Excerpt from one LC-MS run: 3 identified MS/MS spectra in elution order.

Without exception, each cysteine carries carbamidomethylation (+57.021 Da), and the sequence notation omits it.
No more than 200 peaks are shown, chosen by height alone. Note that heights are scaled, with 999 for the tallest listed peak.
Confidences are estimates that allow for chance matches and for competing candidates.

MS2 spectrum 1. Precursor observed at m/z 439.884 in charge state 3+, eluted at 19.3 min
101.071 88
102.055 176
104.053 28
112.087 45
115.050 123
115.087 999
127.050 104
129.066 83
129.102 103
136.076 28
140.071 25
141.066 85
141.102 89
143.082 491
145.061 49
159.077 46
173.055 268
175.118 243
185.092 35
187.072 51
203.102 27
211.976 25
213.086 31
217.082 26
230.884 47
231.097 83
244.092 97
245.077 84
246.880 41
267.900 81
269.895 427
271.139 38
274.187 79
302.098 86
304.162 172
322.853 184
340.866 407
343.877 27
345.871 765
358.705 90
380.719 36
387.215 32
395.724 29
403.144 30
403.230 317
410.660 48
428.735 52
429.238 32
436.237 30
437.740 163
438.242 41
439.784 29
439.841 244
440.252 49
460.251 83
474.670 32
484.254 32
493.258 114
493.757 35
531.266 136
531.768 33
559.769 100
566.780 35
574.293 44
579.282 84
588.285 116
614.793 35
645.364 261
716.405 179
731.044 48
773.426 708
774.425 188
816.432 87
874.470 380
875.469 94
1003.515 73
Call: AAGDETGAK(+114.04)VER
Certainty: 99%
Mods: a diglycine remnant of ubiquitin on K9
Theoretical neutral mass: 1316.6321 Da
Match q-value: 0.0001
Peak assignments: 115.087 a(2)+, 773.426 y(6)+, 143.082 b(2)+, 874.470 y(7)+, 403.230 y(3)+, 173.055 int. GD, 645.364 y(4)+, 175.118 y(1)+, 774.425 y(6)+ iso1, 716.405 y(5)+, 102.055 immonium E, 304.162 y(2)+, 437.740 y(7)++, 588.285 y(10)++, 493.258 y(8)-H2O++, 559.769 y(9)++, 244.092 int. AGD, 875.469 y(7)+ iso1, 358.705 y(5)++, 101.071 int. AG-CO, 302.098 int. GDE, 141.066 int. TG-H2O, 579.282 y(10)-H2O++, 245.077 int. DE, 129.066 int. AG, 231.097 int. ET, 1003.515 y(8)+, 428.735 y(7)-H2O++, 145.061 int. GD-CO, 159.077 int. TG, 112.087 immonium R-NH3, 438.242 y(7)++ iso1, 614.793 y(11)-H2O++, 493.757 y(8)-H2O++ iso1, 387.215 y(6)++, 429.238 y(7)-H2O++ iso1, 213.086 int. ET-H2O, 403.144 int. GDET, 203.102 int. ET-CO, 217.082 int. DE-CO

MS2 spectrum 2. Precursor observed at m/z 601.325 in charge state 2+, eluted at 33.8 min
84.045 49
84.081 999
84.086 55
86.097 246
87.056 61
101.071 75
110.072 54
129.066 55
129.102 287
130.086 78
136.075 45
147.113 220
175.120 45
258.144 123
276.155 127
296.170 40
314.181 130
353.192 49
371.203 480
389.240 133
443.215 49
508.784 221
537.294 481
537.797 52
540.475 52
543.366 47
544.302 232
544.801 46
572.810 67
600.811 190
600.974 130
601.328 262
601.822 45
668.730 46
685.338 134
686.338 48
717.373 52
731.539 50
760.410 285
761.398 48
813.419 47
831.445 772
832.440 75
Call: GAK(+114.04)AEEILEK
Certainty: 99%
Mods: a diglycine remnant of ubiquitin on K3
Theoretical neutral mass: 1200.6350 Da
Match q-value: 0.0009
Peak assignments: 84.081 immonium K-NH3, 831.445 y(7)+, 537.294 y(8)++, 371.203 b(3)+, 129.102 y(1)-H2O+, 760.410 y(6)+, 601.328 parent++, 86.097 immonium L/I, 147.113 y(1)+, 389.240 y(3)+, 314.181 int. AK(+114.04), 276.155 y(2)+, 258.144 y(2)-H2O+, 130.086 y(1)-NH3+, 101.071 a(2)+, 572.810 y(9)++, 129.066 b(2)+, 537.797 y(8)++ iso1, 84.045 immonium E-H2O, 443.215 int. AEEI, 353.192 b(3)-H2O+

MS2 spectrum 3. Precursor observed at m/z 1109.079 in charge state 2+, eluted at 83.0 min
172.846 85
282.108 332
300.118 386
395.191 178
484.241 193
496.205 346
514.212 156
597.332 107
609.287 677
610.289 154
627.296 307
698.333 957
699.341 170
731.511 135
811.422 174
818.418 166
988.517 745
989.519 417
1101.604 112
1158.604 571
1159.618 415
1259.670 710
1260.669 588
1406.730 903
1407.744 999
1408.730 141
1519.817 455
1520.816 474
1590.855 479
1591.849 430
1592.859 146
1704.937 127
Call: (+42.01)-ATPDSLALFTGLGLSENK(+114.04)AR
Certainty: 90%
Mods: acetylation on the N-terminus and a diglycine remnant of ubiquitin on K18
Theoretical neutral mass: 2216.1437 Da
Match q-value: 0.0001
Peak assignments: 1407.744 y(12)+ iso1, 698.333 b(7)+, 1406.730 y(12)+, 988.517 y(8)+, 1259.670 y(11)+, 609.287 b(6)-H2O+, 1260.669 y(11)+ iso1, 1158.604 y(10)+, 1590.855 y(14)+, 1520.816 y(13)+ iso1, 1519.817 y(13)+, 1591.849 y(14)+ iso1, 989.519 y(8)+ iso1, 300.118 int. PDS, 496.205 b(5)-H2O+, 282.108 int. PDS-H2O, 627.296 b(6)+, 484.241 int. PDSLA, 811.422 b(8)+, 699.341 b(7)+ iso1, 818.418 y(6)+, 514.212 b(5)+, 610.289 b(6)-H2O+ iso1, 1592.859 y(14)+ iso2, 1101.604 y(9)+

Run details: The sample was prepared from Mus musculus. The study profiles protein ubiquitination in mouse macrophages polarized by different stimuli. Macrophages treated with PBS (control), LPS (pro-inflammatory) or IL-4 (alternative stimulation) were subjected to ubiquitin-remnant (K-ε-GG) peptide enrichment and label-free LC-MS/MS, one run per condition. Urea lysis, DTT reduction, iodoacetamide alkylation, trypsin digestion, C18 desalting, K-ε-GG antibody enrichment (PTMScan); nanoLC on 30 cm C18 column, Q Exactive Plus data-dependent top 10, positive mode. Sample conditions: material: macrophages; treatment: lipopolysaccharide; extract: K-ε-GG ubiquitin remnant peptide enrichment. Protein digestion was performed with trypsin. Acquired with HCD fragmentation.